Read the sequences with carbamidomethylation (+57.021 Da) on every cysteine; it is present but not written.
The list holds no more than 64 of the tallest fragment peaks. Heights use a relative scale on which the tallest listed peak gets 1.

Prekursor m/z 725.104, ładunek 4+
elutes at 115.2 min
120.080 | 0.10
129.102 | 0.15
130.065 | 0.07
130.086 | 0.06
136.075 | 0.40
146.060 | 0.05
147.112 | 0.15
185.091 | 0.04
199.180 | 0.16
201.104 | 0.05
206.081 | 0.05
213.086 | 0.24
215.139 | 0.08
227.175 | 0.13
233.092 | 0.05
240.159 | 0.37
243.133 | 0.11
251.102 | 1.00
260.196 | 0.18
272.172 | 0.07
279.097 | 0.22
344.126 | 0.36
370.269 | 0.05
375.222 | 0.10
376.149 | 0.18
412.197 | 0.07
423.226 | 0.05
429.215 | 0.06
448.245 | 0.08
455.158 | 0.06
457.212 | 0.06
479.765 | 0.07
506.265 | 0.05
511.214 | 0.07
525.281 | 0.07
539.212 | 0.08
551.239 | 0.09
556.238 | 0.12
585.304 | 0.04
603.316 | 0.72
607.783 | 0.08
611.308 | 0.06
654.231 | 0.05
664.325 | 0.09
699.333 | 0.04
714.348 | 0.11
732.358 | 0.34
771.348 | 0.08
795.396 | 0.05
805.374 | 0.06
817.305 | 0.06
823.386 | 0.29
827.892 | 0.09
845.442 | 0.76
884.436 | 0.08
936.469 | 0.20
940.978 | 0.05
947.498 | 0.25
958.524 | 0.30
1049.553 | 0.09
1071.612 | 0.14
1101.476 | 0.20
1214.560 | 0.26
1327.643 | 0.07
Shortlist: {"EWTEQETLLLLEALEMYKDDWNK": "90%"}
Molecular formula: C131H197N29O43S
Bonds covered: 6 of 22
Precursor neutral mass: 2896.387 Da
Annotated peaks:
- 147.11: y1
- 805.37: y6
- 771.35: y12(2+)
- 827.89: y13(2+)
- 884.44: y14(2+)
- 940.98: y15(2+)
- 129.10: y1-H2O
- 130.09: y1-NH3
- 136.08: Y immonium

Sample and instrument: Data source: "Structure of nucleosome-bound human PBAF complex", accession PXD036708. Taxon: Homo sapiens. Conditions of this sample: strain: Expi293F; material: purified recombinant PBAF complex bound to acetylated nucleosome; treatment: DSS cross-linking with ADP-BeF3. Cleavage enzyme: trypsin. Acquired on Q Exactive with HCD.